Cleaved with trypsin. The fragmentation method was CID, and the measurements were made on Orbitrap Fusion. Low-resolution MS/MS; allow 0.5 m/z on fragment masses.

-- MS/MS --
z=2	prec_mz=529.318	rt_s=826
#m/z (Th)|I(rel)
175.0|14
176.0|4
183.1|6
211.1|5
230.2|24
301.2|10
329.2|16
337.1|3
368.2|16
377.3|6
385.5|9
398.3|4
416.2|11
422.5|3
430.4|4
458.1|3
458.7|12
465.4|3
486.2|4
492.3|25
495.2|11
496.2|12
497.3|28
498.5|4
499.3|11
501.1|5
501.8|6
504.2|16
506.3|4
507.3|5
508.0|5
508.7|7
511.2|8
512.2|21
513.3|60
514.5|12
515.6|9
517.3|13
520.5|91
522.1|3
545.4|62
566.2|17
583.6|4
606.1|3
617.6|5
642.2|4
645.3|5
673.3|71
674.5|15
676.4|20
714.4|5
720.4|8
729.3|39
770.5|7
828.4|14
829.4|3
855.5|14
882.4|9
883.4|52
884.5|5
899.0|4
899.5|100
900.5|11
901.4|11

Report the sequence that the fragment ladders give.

The precursor's neutral mass is 1056.621 Da, given m/z 529.318 and charge 2+.

y ladder, read from the C-terminal end, beginning with water plus a proton (19.018):
y1 175.0: +156.0 = R
y? 513.3: +338.3 = an unassigned stretch
y? 642.2: +128.9 = E
y? 729.3: +87.1 = S
Mass difference, last y ion to MH+: 328.3 = V with the terminal +229.16

b series, read from the N-terminus, beginning at a proton (1.007):
b1 329.2: +328.2 = V with the terminal +229.16
b2 416.2: +87.0 = S
b3 545.4: +129.2 = E
b4 673.3: +127.9 = Q
b6 883.4: +210.1 = possibly L/I + P
What remains between the final b ion and the whole peptide (MH+, less water)? 156.2 = R

These singly charged ions give only part of the sequence: (tmt)-VSEQ[210.1 Da]R.

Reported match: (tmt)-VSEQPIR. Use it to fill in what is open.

The gap of 210.1 is PI, calculated 210.137.
Its calculated mass is 1056.613 Da, and the precursor gives 1056.621.

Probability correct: 0.99
Assignments: {"520.5": "p-H2O++", "673.3": "b4", "545.4": "b3", "513.3": "y4", "883.4": "b6", "729.3": "y6", "368.2": "y3-NH3", "329.2": "b1", "674.5": "b4 M+1", "855.5": "a6", "175.0": "y1", "517.3": "a3", "416.2": "b2", "301.2": "a1", "884.5": "b6 M+1", "645.3": "a4", "642.2": "y5", "398.3": "b2-H2O"}